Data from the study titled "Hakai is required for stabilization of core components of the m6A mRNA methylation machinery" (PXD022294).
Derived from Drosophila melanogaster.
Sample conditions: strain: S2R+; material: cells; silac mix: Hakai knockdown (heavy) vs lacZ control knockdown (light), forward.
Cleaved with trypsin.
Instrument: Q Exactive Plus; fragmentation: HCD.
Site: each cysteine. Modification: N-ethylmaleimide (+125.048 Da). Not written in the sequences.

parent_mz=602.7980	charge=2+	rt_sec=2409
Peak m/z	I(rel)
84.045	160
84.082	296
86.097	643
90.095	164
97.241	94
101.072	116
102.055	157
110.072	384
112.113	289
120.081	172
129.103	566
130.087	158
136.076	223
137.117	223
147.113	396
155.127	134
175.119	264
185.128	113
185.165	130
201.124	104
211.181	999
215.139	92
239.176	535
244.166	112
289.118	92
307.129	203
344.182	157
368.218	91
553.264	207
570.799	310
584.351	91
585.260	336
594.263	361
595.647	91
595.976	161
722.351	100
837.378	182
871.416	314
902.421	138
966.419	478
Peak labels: -
Potential peptides: no peptide assigned